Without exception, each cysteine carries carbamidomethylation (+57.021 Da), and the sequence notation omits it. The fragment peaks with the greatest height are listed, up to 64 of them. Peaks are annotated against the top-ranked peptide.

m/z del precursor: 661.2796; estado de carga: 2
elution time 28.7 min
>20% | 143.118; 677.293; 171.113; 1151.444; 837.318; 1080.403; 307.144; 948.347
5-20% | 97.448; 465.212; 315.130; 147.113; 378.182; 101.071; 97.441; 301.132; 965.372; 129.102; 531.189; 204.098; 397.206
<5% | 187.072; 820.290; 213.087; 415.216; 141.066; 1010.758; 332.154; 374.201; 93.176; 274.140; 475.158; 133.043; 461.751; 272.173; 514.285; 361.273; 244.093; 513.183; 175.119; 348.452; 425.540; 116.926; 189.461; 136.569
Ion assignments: 147.113: y1 | 307.144: y2 | 378.182: y3 | 465.212: y4 | 677.293: y6 | 837.318: y7 | 965.372: y8 | 1080.403: y9 | 1151.444: y10 | 171.113: b2 | 129.102: y1-H2O | 820.290: y7-NH3 | 948.347: y8-NH3 | 143.118: a2 | 187.072: internal AD | 213.087: internal PD | 244.093: internal DQ | 315.130: internal ADQ | 475.158: internal ADQC | 531.189: internal PDSAC | 101.071: immonium Q | 133.043: immonium C(cam)
Plausible peptides:
1. AVADQCPDSACK (confident, 99%)
Modified residues: only the fixed ones | Calculated monoisotopic mass: 1320.5438 Da | Mass error: +0.6 ppm | Backbone bonds with an ion: 9 of 11 | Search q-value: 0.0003 | Neutral mass: 1320.545 Da | Stretches of unproven order: A1-V2, P7-D8

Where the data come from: Sample organism: Mus musculus. Sample details: material: whole brain lysate immunoprecipitate; treatment: anti-Gαo IP, GDP; dose: 100 µM nucleotide; extract: gel plug in-gel tryptic digest. The proteins were cleaved with trypsin. Which instrument and fragmentation? Q Exactive Plus and HCD.